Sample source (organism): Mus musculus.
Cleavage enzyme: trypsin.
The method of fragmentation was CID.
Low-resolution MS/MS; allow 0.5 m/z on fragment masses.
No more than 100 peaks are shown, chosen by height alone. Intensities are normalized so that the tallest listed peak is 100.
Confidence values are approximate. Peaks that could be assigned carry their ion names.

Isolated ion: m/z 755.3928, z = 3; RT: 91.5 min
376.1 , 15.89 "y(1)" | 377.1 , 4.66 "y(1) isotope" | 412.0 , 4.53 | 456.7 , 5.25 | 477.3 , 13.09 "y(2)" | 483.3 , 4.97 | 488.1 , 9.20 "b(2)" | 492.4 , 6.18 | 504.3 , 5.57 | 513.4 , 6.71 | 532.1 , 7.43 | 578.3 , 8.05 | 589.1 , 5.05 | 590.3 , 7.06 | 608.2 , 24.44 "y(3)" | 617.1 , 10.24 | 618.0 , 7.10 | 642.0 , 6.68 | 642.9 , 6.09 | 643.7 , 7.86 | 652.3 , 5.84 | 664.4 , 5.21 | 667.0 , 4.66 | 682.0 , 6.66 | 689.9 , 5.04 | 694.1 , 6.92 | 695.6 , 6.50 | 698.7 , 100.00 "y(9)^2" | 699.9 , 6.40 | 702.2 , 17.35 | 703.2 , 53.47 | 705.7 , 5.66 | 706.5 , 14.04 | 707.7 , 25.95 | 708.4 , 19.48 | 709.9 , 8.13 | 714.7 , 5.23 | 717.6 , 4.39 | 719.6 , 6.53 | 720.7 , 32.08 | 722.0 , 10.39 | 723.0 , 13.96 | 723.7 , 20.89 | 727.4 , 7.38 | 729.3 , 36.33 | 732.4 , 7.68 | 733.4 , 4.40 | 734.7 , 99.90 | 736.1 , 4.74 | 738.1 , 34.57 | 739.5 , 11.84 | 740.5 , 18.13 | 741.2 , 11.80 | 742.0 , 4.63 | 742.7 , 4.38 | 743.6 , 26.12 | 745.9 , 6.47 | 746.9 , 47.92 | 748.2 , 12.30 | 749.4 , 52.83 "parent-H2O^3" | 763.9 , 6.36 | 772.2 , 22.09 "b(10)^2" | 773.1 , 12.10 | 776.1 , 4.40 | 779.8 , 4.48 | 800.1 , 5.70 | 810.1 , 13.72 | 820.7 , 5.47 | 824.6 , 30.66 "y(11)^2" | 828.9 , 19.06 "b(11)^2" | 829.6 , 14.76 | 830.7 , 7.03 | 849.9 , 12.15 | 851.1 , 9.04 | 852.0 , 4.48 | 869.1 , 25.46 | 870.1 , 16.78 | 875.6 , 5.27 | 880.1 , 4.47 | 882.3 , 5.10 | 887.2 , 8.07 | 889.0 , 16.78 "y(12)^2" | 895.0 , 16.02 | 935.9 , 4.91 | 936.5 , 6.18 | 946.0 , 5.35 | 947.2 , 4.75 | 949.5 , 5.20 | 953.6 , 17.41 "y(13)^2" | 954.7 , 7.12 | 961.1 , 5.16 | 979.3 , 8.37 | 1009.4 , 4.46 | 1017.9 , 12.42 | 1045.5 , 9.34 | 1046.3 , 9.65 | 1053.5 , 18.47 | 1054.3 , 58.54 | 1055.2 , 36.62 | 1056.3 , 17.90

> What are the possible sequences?
(tmt)-EEEHDRFLEEIMTK(tmt)
Estimated probability: 99%